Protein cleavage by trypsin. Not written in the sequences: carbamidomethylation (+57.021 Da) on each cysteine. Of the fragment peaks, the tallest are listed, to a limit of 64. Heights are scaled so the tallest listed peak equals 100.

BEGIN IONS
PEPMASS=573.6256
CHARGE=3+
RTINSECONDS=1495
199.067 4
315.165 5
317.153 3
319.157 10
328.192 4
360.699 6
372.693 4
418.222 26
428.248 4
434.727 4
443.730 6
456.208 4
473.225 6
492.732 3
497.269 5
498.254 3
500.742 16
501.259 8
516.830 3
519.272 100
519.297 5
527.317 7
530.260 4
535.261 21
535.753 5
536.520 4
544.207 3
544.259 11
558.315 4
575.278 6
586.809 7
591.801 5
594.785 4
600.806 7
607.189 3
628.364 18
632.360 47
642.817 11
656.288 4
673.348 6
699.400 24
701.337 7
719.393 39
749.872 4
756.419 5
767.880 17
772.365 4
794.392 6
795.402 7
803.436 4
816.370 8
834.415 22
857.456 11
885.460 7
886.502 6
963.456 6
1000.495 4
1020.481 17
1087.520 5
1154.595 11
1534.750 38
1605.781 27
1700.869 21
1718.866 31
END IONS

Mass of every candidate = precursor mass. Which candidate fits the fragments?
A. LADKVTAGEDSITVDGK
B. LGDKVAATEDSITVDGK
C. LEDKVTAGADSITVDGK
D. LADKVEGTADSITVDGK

It is A, LADKVTAGEDSITVDGK. Matched b and y ion counts: 22 for A, 16 for B, 13 for C and 17 for D.

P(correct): 0.99
Assigned peaks: {"int ADK": 315.165, "y3": 319.157, "y4": 418.222, "b4": 428.248, "b9-NH3++": 434.727, "y9-H2O++": 473.225, "b10++": 500.742, "y5-H2O": 501.259, "y5": 519.272, "b5": 527.317, "b11-H2O++": 535.261, "b11-NH3++": 535.753, "b11++": 544.259, "b12-H2O++": 591.801, "b12++": 600.806, "b6": 628.364, "y6": 632.360, "b13-NH3++": 642.817, "b7": 699.400, "y7": 719.393, "b15-NH3++": 749.872, "b8": 756.419, "y15++": 767.880, "y16-H2O++": 794.392, "y8": 834.415, "b9": 885.460, "y9": 963.456, "b10": 1000.495, "y10": 1020.481, "b11": 1087.520, "y15": 1534.750, "y16": 1605.781, "precursor": 1718.866}